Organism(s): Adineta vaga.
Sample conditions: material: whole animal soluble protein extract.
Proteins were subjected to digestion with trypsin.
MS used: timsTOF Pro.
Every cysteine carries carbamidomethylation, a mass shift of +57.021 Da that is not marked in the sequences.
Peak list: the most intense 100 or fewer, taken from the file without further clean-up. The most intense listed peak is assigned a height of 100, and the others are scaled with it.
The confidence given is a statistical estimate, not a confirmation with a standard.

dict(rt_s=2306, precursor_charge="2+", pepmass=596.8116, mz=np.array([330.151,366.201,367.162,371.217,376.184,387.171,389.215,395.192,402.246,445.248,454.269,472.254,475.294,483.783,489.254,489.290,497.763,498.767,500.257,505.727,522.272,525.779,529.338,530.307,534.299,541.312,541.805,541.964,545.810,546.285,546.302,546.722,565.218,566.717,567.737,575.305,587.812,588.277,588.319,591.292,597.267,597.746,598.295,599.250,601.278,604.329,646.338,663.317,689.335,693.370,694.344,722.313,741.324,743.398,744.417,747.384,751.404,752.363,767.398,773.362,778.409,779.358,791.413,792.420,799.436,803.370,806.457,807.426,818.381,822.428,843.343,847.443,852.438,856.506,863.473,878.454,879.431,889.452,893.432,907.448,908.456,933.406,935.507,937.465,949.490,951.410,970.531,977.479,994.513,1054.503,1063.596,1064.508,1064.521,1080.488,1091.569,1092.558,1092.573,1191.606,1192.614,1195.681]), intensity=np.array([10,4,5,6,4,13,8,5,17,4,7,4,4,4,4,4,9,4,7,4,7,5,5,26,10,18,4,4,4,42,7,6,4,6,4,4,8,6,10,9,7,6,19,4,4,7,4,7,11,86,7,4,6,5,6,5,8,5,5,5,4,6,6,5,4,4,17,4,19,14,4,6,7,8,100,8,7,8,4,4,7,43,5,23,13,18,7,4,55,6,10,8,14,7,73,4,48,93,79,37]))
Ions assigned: 402.246: y4, 530.307: y5 +Q, 693.370: y6 +Y, 806.457: y7 +I, 863.473: y8 +G, 994.513: y9 +M, 497.763: y9²⁺, 1091.569: y10 +P, 546.285: y10²⁺, 330.151: b3 +TPM, 387.171: b4 +G, 500.257: b5 +I, 663.317: b6 +Y, 977.479: y9-NH3, 489.254: y9-NH3²⁺, 773.362: b7-H2O, 587.812: precursor-H2O²⁺, 1192.614: precursor, 588.319: precursor-H2O²⁺ iso1, 1092.573: y10 iso1
Sequence: TPMGIYQGGIR
Confidence: almost certain
PTMs: none | Chemical formula: C52H85N15O15S | Calculated monoisotopic mass: 1191.6070 Da | Mass error: +1.4 ppm | Matched intensity: 47% | Bond coverage: 7 of 10 | Neutral mass: 1191.609 Da | Residues the ladder does not order: G8-R11